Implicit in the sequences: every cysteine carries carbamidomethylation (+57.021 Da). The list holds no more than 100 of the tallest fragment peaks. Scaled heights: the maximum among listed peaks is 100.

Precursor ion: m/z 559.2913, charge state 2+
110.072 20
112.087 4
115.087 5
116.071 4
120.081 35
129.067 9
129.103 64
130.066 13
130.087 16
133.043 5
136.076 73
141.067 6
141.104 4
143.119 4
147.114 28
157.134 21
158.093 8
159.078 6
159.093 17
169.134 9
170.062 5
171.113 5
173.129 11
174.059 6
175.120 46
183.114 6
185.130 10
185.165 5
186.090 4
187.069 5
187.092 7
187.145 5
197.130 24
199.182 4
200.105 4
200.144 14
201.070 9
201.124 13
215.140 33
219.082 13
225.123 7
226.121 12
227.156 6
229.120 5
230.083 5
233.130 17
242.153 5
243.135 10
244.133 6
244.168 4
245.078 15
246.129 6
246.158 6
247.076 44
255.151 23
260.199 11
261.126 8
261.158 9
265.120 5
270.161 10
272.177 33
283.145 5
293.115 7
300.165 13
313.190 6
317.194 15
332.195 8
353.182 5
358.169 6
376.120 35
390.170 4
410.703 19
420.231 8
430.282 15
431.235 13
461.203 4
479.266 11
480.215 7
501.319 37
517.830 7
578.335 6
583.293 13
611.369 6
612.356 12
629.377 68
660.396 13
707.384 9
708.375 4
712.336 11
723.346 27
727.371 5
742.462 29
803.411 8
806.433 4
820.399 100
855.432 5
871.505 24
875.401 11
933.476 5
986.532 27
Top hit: MN(deam)EIQAIAAR
Match probability: 99%
Next best: -
Mods: deamidation on N2 | Formula: C46H80N14O16S | Calculated monoisotopic mass: 1116.5597 Da | Mass error: +7.4 ppm | Share of listed intensity explained: 28% | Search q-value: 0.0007 | Precursor neutral mass: 1116.568 Da | Order not fixed by the main ion series: none
Fragment matches: 112.087 -> Imm-R-NH3, 158.093 -> y_1-NH3, 175.120 -> y_1, 219.082 -> a_2, 246.158 -> y_2, 247.076 -> b_2, 300.165 -> y_3-NH3, 313.190 -> IQA internal, 317.194 -> y_3, 376.120 -> b_3, 430.282 -> y_4, 501.319 -> y_5, 612.356 -> y_6-NH3, 629.377 -> y_6, 742.462 -> y_7, 871.505 -> y_8, 986.532 -> y_9

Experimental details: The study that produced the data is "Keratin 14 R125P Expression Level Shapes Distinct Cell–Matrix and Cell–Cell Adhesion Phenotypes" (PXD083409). Organism: Homo sapiens. Experimental condition: material: integrin adhesion complexes from keratinocytes; time: 72 h culture; extract: DTBP-crosslinked integrin adhesion complex isolation, in-gel trypsin digestion. The protein sample was treated with trypsin for digestion. Instrument used: Q Exactive HF.